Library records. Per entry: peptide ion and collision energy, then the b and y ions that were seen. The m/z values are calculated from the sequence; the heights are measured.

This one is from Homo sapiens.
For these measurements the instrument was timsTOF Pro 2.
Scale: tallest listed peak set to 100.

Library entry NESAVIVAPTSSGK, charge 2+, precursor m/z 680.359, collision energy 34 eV
m/z 746.404 (I 100.0) "y8"
m/z 784.420 (I 48.7) "b8"
m/z 881.473 (I 46.4) "b9"
m/z 402.162 (I 45.6) "b4"
m/z 501.230 (I 41.3) "b5"
m/z 859.488 (I 40.7) "y9"
m/z 378.198 (I 38.5) "y4"
m/z 1116.626 (I 37.6) "y12"
m/z 291.166 (I 35.6) "y3"
m/z 1156.584 (I 34.5) "b12"
m/z 331.125 (I 30.5) "b3"
m/z 647.336 (I 27.9) "y7"
m/z 713.383 (I 26.8) "b7"
m/z 576.299 (I 26.5) "y6"
m/z 1029.594 (I 25.4) "y11"
m/z 614.314 (I 23.9) "b6"
m/z 244.093 (I 23.4) "b2"
m/z 958.557 (I 21.7) "y10"

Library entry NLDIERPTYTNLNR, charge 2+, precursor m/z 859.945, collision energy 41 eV
m/z 343.161 (I 100.0) "b3"
m/z 741.389 (I 100.0) "b6"
m/z 1102.553 (I 80.3) "b9"
m/z 780.400 (I 76.2) "y6"
m/z 978.500 (I 76.2) "y8"
m/z 617.337 (I 72.9) "y5"
m/z 939.489 (I 72.9) "b8"
m/z 881.448 (I 69.7) "y7"
m/z 1430.727 (I 68.8) "b12"
m/z 516.289 (I 68.0) "y4"
m/z 456.245 (I 59.0) "b4"
m/z 585.288 (I 49.2) "b5"
m/z 1544.770 (I 44.3) "b13"
m/z 838.442 (I 38.5) "b7"
m/z 1203.600 (I 29.5) "b10"

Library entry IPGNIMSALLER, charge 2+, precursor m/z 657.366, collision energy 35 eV
m/z 819.439 (I 100.0) "y7"
m/z 688.399 (I 79.6) "y6"
m/z 382.208 (I 70.0) "b4"
m/z 495.293 (I 42.0) "b5"
m/z 1103.588 (I 39.2) "y10"
m/z 1139.613 (I 33.6) "b11"
m/z 601.367 (I 32.0) "y5"
m/z 1200.641 (I 24.8) "y11"
m/z 932.523 (I 15.6) "y8"

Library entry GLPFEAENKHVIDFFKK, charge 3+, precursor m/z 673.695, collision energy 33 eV
m/z 924.986 (I 100.0) "y15^2"
m/z 802.925 (I 79.8) "y13^2"
m/z 858.399 (I 65.9) "b8"
m/z 876.459 (I 61.9) "y14^2"
m/z 422.276 (I 60.7) "y3"
m/z 797.456 (I 39.9) "y6"

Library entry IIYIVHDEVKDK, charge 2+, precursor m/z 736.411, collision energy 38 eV
m/z 870.432 (I 100.0) "y7"
m/z 390.239 (I 80.7) "b3"
m/z 854.477 (I 72.5) "b7"
m/z 227.175 (I 64.0) "b2"
m/z 969.500 (I 52.0) "y8"
m/z 390.235 (I 48.9) "y3"
m/z 602.391 (I 48.5) "b5"
m/z 618.346 (I 47.6) "y5"
m/z 1082.588 (I 46.4) "b9"
m/z 1245.647 (I 44.2) "y10"
m/z 983.520 (I 43.4) "b8"
m/z 503.323 (I 40.8) "b4"
m/z 1325.710 (I 36.1) "b11"
m/z 1082.584 (I 31.8) "y9"
m/z 1210.683 (I 30.9) "b10"
m/z 733.373 (I 29.2) "y6"

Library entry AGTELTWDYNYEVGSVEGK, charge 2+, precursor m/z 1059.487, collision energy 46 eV
m/z 432.245 (I 100.0) "y4"
m/z 675.367 (I 85.2) "y7"
m/z 519.277 (I 78.5) "y5"
m/z 576.299 (I 76.3) "y6"
m/z 1359.606 (I 69.6) "y12"
m/z 804.410 (I 40.0) "y8"
m/z 1646.733 (I 19.3) "y14"

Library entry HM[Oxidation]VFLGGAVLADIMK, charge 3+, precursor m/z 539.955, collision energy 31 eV
m/z 701.344 (I 100.0) "b6"
m/z 758.365 (I 95.7) "b7"
m/z 506.264 (I 83.9) "y4"
m/z 577.301 (I 82.1) "y5"
m/z 690.385 (I 74.1) "y6"
m/z 789.454 (I 68.5) "y7"
m/z 928.471 (I 67.3) "b9"
m/z 917.512 (I 61.7) "y9"
m/z 384.170 (I 60.5) "b3"
m/z 974.534 (I 39.5) "y10"
m/z 531.238 (I 35.2) "b4"
m/z 644.323 (I 31.5) "b5"
m/z 829.403 (I 31.5) "b8"
m/z 391.237 (I 15.4) "y3"

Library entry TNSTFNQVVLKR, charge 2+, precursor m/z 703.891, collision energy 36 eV
m/z 216.098 (I 100.0) "b2"
m/z 515.366 (I 93.9) "y4"
m/z 1104.652 (I 79.2) "y9"
m/z 303.130 (I 71.7) "b3"
m/z 551.246 (I 70.8) "b5"
m/z 991.484 (I 59.6) "b9"
m/z 1191.684 (I 57.4) "y10"
m/z 303.214 (I 53.5) "y2"
m/z 416.298 (I 50.0) "y3"
m/z 614.435 (I 49.1) "y5"
m/z 892.416 (I 49.1) "b8"
m/z 1003.605 (I 46.9) "y8"
m/z 404.178 (I 46.1) "b4"
m/z 856.536 (I 45.7) "y7"
m/z 1104.568 (I 36.1) "b10"
m/z 665.289 (I 33.0) "b6"
m/z 793.348 (I 32.6) "b7"
m/z 742.493 (I 20.0) "y6"

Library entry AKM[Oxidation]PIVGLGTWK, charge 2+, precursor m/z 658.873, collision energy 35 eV
m/z 970.572 (I 100.0) "y9"
m/z 760.435 (I 34.5) "y7"
m/z 333.192 (I 26.7) "y2"
m/z 984.555 (I 24.1) "b10"
m/z 1117.607 (I 23.4) "y10"
m/z 491.261 (I 21.0) "y4"
m/z 347.175 (I 17.0) "b3"
m/z 661.367 (I 16.1) "y6"
m/z 604.345 (I 15.6) "y5"
m/z 557.312 (I 13.5) "b5"
m/z 656.380 (I 11.6) "b6"
m/z 873.519 (I 5.0) "y8"

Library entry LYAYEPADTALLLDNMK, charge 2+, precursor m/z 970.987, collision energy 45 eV
m/z 640.298 (I 100.0) "b5"
m/z 1301.677 (I 80.5) "y12"
m/z 511.255 (I 60.2) "b4"
m/z 348.192 (I 54.9) "b3"
m/z 507.223 (I 28.5) "y4"
m/z 278.153 (I 28.3) "y2"
m/z 846.475 (I 25.8) "y7"
m/z 923.415 (I 24.5) "b8"
m/z 392.196 (I 23.3) "y3"
m/z 1204.624 (I 22.4) "y11"
m/z 277.155 (I 22.2) "b2"
m/z 1018.560 (I 21.4) "y9"
m/z 1430.720 (I 21.2) "y13"
m/z 620.307 (I 20.3) "y5"
m/z 1593.783 (I 17.8) "y14"
m/z 733.391 (I 17.6) "y6"
m/z 737.350 (I 16.6) "b6"
m/z 1434.751 (I 16.4) "b13"
m/z 1208.583 (I 15.3) "b11"
m/z 1664.820 (I 14.0) "y15"
m/z 1133.587 (I 12.4) "y10"
m/z 808.388 (I 11.3) "b7"
m/z 917.512 (I 10.1) "y8"
m/z 1024.462 (I 10.1) "b9"
m/z 1549.778 (I 9.6) "b14"
m/z 1321.667 (I 7.8) "b12"

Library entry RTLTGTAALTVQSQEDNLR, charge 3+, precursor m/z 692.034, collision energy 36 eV
m/z 701.394 (I 100.0) "b7"
m/z 288.203 (I 78.5) "y2"
m/z 544.770 (I 69.6) "y9^2"
m/z 650.865 (I 66.2) "b13^2"
m/z 772.431 (I 65.0) "b8"
m/z 687.355 (I 64.2) "y12^2"
m/z 646.315 (I 58.8) "y5"
m/z 351.201 (I 57.3) "b7^2"
m/z 1302.665 (I 50.0) "y11"
m/z 774.374 (I 48.1) "y6"
m/z 861.406 (I 43.5) "y7"
m/z 517.273 (I 41.2) "y4"
m/z 779.415 (I 34.2) "b15^2"
m/z 386.719 (I 33.8) "b8^2"
m/z 773.397 (I 33.8) "y14^2"
m/z 950.492 (I 32.3) "b18^2"
m/z 986.563 (I 30.8) "b10"
m/z 989.465 (I 30.8) "y8"
m/z 630.357 (I 30.0) "b6"
m/z 1189.581 (I 23.1) "y10"
m/z 1088.533 (I 22.7) "y9"
m/z 1085.631 (I 19.6) "b11"
m/z 885.515 (I 16.5) "b9"
m/z 387.691 (I 8.1) "y6^2"

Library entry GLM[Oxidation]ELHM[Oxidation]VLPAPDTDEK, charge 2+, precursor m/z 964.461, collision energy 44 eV
m/z 391.182 (I 100.0) "y3"
m/z 943.438 (I 71.7) "b8"
m/z 985.484 (I 66.3) "y9"
m/z 1056.522 (I 57.8) "b9"
m/z 1224.612 (I 48.2) "b11"
m/z 844.369 (I 47.6) "b7"
m/z 872.400 (I 34.3) "y8"

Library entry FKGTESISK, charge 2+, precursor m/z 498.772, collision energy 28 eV
m/z 721.373 (I 100.0) "y7"
m/z 276.171 (I 44.2) "b2"
m/z 234.145 (I 40.3) "y2"
m/z 664.351 (I 24.0) "y6"
m/z 650.314 (I 23.7) "b6"
m/z 850.430 (I 19.8) "b8"
m/z 434.261 (I 18.9) "y4"
m/z 849.468 (I 15.9) "y8"
m/z 333.192 (I 15.4) "b3"
m/z 763.398 (I 12.4) "b7"
m/z 563.304 (I 11.7) "y5"